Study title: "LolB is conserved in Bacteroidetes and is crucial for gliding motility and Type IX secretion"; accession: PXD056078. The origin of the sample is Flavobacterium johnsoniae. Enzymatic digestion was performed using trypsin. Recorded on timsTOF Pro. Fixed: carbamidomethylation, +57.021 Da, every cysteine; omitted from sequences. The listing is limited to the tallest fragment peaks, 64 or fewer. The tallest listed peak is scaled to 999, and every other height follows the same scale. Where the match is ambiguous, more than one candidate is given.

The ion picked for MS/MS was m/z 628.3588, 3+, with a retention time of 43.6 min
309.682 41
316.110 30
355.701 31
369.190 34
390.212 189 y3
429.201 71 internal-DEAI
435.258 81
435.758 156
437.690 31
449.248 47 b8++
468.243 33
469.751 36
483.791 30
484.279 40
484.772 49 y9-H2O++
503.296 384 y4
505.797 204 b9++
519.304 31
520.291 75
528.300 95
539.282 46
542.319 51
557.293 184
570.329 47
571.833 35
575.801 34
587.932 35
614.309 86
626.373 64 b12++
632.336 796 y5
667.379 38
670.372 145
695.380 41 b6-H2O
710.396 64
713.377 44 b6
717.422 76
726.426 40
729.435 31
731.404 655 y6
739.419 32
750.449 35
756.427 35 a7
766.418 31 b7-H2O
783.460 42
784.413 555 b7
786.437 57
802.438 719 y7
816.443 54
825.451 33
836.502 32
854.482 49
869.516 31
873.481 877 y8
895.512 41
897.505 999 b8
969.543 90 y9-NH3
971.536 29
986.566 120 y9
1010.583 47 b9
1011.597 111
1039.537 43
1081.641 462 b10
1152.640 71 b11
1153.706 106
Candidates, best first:
* VQIKDEAIIAAVELSQR (firm, 99%)
Modifications: none | Chemical formula: C82H143N23O27 | Calculated mass: 1882.0524 Da | Explained intensity: 74% | Cleavages seen: 9 of 16 | Protein: Chaperone protein ClpB (clpB, A0A1J7CHJ3) | Measured neutral mass: 1882.055 Da